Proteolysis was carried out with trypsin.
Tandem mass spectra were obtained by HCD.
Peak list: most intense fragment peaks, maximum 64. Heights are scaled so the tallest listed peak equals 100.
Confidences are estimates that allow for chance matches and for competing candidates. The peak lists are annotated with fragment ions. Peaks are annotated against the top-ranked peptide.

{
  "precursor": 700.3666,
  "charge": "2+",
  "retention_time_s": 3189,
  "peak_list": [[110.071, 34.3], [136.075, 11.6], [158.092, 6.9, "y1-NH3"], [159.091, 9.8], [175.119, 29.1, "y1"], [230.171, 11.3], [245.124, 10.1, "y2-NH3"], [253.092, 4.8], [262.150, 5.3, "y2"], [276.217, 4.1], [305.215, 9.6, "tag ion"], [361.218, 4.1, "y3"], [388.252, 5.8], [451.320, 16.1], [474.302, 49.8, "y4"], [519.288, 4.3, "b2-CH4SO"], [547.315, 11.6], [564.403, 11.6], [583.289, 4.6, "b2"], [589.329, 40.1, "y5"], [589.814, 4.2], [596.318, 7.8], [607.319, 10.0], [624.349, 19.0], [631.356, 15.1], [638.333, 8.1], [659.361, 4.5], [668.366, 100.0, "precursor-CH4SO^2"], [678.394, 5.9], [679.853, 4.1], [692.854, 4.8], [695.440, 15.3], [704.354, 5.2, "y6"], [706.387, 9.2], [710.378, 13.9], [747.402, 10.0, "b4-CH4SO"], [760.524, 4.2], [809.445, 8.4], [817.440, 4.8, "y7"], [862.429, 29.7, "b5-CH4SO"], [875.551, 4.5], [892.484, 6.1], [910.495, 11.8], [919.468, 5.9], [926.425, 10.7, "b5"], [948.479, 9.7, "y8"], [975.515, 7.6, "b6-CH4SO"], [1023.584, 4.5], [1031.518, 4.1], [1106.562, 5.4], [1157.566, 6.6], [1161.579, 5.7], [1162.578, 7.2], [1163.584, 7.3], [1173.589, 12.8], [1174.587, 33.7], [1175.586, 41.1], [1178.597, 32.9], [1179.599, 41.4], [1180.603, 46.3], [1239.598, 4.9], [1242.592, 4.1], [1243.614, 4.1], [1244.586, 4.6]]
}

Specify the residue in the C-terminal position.
Arginine, R.

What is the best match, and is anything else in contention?
(+304.21)-M(+15.99)MLDDIVSR
Estimated confidence: 95%

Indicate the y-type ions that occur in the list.
y1, y2, y3, y4, y5, y6, y7 and y8.

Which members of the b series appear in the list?
b2 and b5.

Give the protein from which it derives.
Far upstream element-binding protein 2 (KHSRP, Q92945), residues 206 to 214.